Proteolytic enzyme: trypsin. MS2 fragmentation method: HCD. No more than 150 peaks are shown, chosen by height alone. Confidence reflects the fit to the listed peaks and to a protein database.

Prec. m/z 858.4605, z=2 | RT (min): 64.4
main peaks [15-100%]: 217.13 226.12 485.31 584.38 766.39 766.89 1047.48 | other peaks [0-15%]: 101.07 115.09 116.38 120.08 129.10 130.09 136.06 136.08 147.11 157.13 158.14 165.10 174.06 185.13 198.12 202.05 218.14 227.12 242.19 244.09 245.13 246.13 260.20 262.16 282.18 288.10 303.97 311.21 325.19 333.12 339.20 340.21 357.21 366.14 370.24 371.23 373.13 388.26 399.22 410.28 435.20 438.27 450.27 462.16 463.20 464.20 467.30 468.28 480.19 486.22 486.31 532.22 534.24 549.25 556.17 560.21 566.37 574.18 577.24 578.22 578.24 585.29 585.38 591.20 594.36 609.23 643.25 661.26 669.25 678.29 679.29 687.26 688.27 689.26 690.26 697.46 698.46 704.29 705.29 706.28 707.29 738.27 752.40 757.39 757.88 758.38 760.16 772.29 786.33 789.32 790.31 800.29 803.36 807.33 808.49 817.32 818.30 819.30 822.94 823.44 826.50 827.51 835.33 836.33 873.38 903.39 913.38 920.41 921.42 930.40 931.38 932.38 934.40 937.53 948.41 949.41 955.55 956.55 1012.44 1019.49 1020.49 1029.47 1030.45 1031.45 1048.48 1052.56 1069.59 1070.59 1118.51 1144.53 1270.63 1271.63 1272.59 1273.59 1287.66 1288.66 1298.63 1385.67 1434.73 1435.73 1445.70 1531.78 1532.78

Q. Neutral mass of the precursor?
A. It is 1714.906 Da, since (m/z − 1.00728) × 2 gives that value.

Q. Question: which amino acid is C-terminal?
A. That is lysine (K).

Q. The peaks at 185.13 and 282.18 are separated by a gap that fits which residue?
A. The peaks are 97.05 apart, matching proline (P) with residue mass 97.05.

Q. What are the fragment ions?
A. 147.11 = y1 +K, 260.20 = y2 +I, 388.26 = y3 +Q, 485.31 = y4 +P, 584.38 = y5 +V, 697.46 = y6 +I, 826.50 = y7 +E, 955.55 = y8 +E, 1069.59 = y9 +N, 1287.66 = y10 +W[+31.9898], 1434.73 = y11 +F, 1531.78 = y12 +P, 766.39 = y12^2+, 822.94 = y13^2+ +L, 185.13 = b2 +AL, 282.18 = b3 +P, 129.10 = y1-H2O, 130.09 = y1-NH3, 242.19 = y2-H2O, 370.24 = y3-H2O, 371.23 = y3-NH3, 467.30 = y4-H2O, 468.28 = y4-NH3, 808.49 = y7-H2O, 937.53 = y8-H2O, 1052.56 = y9-NH3, 1270.63 = y10-NH3, 757.39 = y12-H2O^2+, 757.88 = y12-NH3^2+, 873.38 = b7-NH3, 157.13 = a2, 198.12 = int PQ-CO, 217.13 = int PF-CO, 226.12 = int PQ, 244.09 = int NE, 245.13 = int PF, 325.19 = int VPQ, 333.12 = int W[+31.9898]N, 339.20 = int PQI, 366.14 = int FW[+31.9898], 373.13 = int NEE, 438.27 = int IVPQ, 462.16 = int W[+31.9898]NE, 463.20 = int PFW[+31.9898], 480.19 = int FW[+31.9898]N, 486.22 = int NEEI, 577.24 = int PFW[+31.9898]N, 591.20 = int W[+31.9898]NEE, 609.23 = int FW[+31.9898]NE, 706.28 = int PFW[+31.9898]NE, 835.33 = int PFW[+31.9898]NEE, 101.07 = immonium Q, 120.08 = immonium F, 158.14 = a2 isotope, 218.14 = int PF-CO isotope, 227.12 = int PQ isotope, 246.13 = int PF isotope, 340.21 = int PQI isotope, 464.20 = int PFW[+31.9898] isotope, 486.31 = y4 isotope, 578.24 = int PFW[+31.9898]N isotope, 585.38 = y5 isotope, 698.46 = y6 isotope, 707.29 = int PFW[+31.9898]NE isotope, 758.38 = y12-NH3^2+ isotope, 766.89 = y12^2+ isotope, 823.44 = y13^2+ isotope, 827.51 = y7 isotope, 836.33 = int PFW[+31.9898]NEE isotope, 956.55 = y8 isotope, 1070.59 = y9 isotope, 1271.63 = y10-NH3 isotope, 1288.66 = y10 isotope, 1435.73 = y11 isotope, 1532.78 = y12 isotope

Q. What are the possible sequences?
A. ALPFW[+31.9898]NEEIVPQIK
Assignment confidence: high, 90%

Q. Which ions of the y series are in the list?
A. y1, y2, y3, y4, y5, y6, y7, y8, y9, y10, y11, y12 and y13.

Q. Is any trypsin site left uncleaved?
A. None.